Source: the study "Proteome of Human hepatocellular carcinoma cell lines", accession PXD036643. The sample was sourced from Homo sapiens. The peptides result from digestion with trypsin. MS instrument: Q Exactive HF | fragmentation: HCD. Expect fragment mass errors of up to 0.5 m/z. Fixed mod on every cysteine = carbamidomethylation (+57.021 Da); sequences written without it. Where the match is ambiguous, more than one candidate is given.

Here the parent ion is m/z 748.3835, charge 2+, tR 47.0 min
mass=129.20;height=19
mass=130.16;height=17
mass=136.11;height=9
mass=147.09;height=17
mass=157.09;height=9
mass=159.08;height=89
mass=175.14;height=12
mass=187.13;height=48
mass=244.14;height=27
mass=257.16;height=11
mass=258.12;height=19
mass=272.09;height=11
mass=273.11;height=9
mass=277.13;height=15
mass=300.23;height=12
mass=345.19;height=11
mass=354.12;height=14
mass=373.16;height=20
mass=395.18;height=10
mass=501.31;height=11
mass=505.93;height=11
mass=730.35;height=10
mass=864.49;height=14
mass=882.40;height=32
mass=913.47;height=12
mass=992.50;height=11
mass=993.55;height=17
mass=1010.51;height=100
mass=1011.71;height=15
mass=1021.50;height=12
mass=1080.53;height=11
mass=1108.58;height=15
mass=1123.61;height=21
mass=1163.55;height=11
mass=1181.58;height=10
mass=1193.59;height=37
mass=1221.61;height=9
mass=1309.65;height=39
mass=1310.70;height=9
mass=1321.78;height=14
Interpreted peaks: 147.09 [y1 +K] | 913.47 [y8] | 1010.51 [y9 +P] | 505.93 [y9^2+] | 1123.61 [y10 +L] | 1309.65 [y12 +GE] | 187.13 [b2 +SV] | 244.14 [b3 +G] | 373.16 [b4 +E] | 1021.50 [b10] | 1108.58 [b11 +S] | 1221.61 [b12 +L] | 129.20 [y1-H2O] | 257.16 [y2-H2O] | 258.12 [y2-NH3] | 992.50 [y9-H2O] | 159.08 [a2] | 345.19 [a4] | 1080.53 [a11] | 1193.59 [a12] | 993.55 [y9-NH3 or a10] | 1310.70 [y12 13C]
Leading candidate: SVGELPSTVESLQK + a sodium ion in place of a proton (+21.982 Da) (site open) (90%)
Protein match: Cytoskeleton-associated protein 4 (CKAP4, Q07065)
Residues: 492-505
Protein's organism: Homo sapiens
Neutral mass: 1494.752 Da